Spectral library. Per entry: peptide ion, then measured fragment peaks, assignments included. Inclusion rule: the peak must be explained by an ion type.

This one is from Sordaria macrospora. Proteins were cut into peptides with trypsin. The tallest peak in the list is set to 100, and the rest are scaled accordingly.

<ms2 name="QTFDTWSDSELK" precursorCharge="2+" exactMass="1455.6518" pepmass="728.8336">
<masses>101.07 102.05 120.08 129.10 130.09 147.11 159.09 189.09 199.07 202.12 212.10 213.09 217.08 230.11 242.19 260.14 260.20 263.10 288.13 346.14 359.17 360.16 364.15 371.23 377.18 389.24 419.14 474.20 475.18 476.27 575.24 576.23 591.30 660.32 678.33 719.83 761.32 864.41 947.44 963.39 965.45 1050.41 1062.47 1080.48 1179.46 1209.54 1227.56</masses>
<heights>10 2 82 21 16 30 11 3 3 20 36 12 19 26 3 3 43 18 5 13 11 8 11 6 2 4 8 22 15 41 5 30 23 5 100 31 3 88 6 18 75 5 18 66 30 5 73</heights>
<assignment>"a1+" "Imm-E" "Imm-F" "y1-H2O+" "y1-NH3+" "y1+" "Imm-W" "internal DT-CO" "internal DT-H2O" "a2+" "b2-H2O+" "b2-NH3+" "internal DT" "b2+" "y2-H2O+" "internal TW-CO" "y2+" "internal FD" "internal TW" "internal TFD-H2O" "b3-H2O+" "b3-NH3+" "internal TFD" "y3-H2O+" "b3+" "y3+" "internal SDSE" "b4-H2O+" "b4-NH3+" "y4+" "b5-H2O+" "b5-NH3+" "y5+" "y6-H2O+" "y6+" "p-H2O++" "b6-H2O+" "y7+" "y8-H2O+" "b8-H2O+" "y8+" "b9-H2O+" "y9-H2O+" "y9+" "b10-H2O+" "y10-H2O+" "y10+"</assignment>
</ms2>
Est. probability: 99%